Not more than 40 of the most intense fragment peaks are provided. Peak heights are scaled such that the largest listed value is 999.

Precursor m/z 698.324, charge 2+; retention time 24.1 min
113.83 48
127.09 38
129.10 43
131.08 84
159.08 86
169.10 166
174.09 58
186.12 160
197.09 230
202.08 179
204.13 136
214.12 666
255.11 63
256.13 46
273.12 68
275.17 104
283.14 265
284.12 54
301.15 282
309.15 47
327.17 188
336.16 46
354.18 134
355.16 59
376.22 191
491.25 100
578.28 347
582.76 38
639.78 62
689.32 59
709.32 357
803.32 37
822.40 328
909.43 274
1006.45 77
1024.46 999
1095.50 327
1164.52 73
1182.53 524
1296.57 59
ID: VNSAN(deam)SLMSDTAGK
Confidence: 99%
Share of listed intensity explained: 91%; Source protein: fructose-bisphosphate aldolase (Pden_1920, A1B3C0); Protein's organism: Paracoccus denitrificans; Stretches of unproven order: G13-K14
Fragment matches: y10+ = 1024.46, b2+ = 214.12, y12+ = 1182.53, y7+ = 709.32, y6+ = 578.28, y8+ = 822.40, y11+ = 1095.50, b3+ = 301.15, y9+ = 909.43, b3-H2O+ = 283.14, b2-NH3+ = 197.09, y4+ = 376.22, int. NS = 202.08, a2+ = 186.12, y2+ = 204.13, b4-H2O+ = 354.18, y3+ = 275.17, y5+ = 491.25, int. SA = 159.08, int. SA-CO = 131.08, y10-H2O+ = 1006.45, y12-H2O+ = 1164.52, int. NSA = 273.12, int. NSA-H2O = 255.11, y13-H2O++ = 639.78, y7++ = 355.16, parent-H2O++ = 689.32, y13+ = 1296.57, int. NS-CO = 174.09, b3-NH3+ = 284.12, y1-H2O+ = 129.10, y12-H2O++ = 582.76

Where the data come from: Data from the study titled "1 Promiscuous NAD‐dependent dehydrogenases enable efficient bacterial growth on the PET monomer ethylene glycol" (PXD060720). Sample organism: Paracoccus denitrificans SD1. Sample conditions: material: cells. The peptides result from digestion with trypsin. Instrument used: Orbitrap Exploris 480. Fragmentation used: HCD.